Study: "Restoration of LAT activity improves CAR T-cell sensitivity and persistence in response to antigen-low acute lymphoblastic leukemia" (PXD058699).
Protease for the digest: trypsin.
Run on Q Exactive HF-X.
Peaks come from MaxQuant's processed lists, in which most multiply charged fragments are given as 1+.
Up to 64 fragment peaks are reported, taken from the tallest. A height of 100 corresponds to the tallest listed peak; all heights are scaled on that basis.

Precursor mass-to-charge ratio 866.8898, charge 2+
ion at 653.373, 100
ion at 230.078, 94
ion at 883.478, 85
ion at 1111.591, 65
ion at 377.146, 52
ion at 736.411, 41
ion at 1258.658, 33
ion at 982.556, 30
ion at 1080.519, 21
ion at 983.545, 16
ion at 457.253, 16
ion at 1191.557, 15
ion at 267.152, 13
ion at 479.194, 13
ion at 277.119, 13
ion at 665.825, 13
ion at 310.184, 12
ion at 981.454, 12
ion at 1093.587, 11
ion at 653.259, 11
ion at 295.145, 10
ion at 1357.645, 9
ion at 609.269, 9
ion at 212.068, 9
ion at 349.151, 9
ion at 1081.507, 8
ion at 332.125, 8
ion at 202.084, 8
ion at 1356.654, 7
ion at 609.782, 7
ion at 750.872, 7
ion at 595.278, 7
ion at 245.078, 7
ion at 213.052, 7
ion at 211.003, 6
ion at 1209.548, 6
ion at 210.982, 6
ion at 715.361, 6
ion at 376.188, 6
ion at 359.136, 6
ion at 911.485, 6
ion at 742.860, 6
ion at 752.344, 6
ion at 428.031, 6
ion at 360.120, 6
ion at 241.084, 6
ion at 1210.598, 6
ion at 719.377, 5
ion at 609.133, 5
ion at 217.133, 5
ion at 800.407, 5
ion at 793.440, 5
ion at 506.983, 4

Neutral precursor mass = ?
1731.765 Da, calculated as (m/z − 1.00728) × 2.

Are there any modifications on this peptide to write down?
Yes, record phosphorylation on T8 and a heavy SILAC label on R13.

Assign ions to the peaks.
y2 at 310.18; y3 at 457.25; y5 at 653.37; y7 at 981.45; y8 at 1080.52; y9 at 1209.55; y10 at 1356.65; y11^2 at 752.34; b2 at 230.08; b3 at 377.15; b5 at 653.26; y6-H3PO4 at 736.41; y7-H3PO4 at 883.48; y8-H3PO4 at 982.56; y9-H3PO4 at 1111.59; y9-H2O at 1191.56; y10-H3PO4 at 1258.66; b2-H2O at 212.07; b2-NH3 at 213.05; b3-H2O at 359.14; b3-NH3 at 360.12; a2 at 202.08; a3 at 349.15; int(FF-CO) at 267.15; int(FE) at 277.12; int(FF) at 295.15; int(FEV) at 376.19

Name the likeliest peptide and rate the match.
DNFFEVFT[Phospho]PVFER[Label:13C(6)]
P(correct): 99%
Other contenders: n/a

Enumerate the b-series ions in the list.
b2, b3 and b5.

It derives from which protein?
DnaJ homolog subfamily C member 2 (DNAJC2, Q99543), residues 176 to 188.

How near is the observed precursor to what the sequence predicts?
Calculated m/z: 866.8893; error: +0.5 ppm.